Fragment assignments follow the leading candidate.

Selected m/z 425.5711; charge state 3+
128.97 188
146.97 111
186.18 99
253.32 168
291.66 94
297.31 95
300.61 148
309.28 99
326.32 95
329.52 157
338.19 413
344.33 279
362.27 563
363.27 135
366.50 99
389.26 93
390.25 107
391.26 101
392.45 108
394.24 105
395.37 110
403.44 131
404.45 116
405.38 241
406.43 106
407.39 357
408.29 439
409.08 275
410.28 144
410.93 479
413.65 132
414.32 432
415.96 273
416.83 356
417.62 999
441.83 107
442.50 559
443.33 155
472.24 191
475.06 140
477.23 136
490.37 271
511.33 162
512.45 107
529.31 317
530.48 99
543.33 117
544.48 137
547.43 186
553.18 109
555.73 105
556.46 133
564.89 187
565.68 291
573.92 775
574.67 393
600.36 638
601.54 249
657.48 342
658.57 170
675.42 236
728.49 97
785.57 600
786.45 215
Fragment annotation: 362.27: y4+; 490.37: y5+ +K; 675.42: y7+ +GQ; 338.19: y7++; 417.62: y9++ +SA; 475.06: y10++ +D; 529.31: b4+; 600.36: b5+ +A; 657.48: b6+ +G; 785.57: b7+ +Q; 564.89: b11++; 186.18: y2-H2O+; 309.28: b2-H2O+; 511.33: b4-H2O+; 414.32: a3+; 329.52: b6++ or y7-H2O++; 363.27: y4+ M+1; 530.48: b4+ M+1; 601.54: b5+ M+1; 658.57: b6+ M+1; 786.45: b7+ M+1
Assignment: [Carbamidomethyl]-IRDSAGQKGTGK
Reliability: 0.80
Other candidates: anything else (0.20)

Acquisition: The sample was sourced from Mus musculus. Sample details: run type: fraction series; material: bone marrow-derived macrophage conditioned medium; medium: serum-free medium; time: 24 hours culture; extract: SDS-PAGE gel slices, in-gel trypsin digest. The sample was digested using trypsin. The mass spectrometer was LTQ Orbitrap. Expect fragment mass errors of up to 0.5 m/z.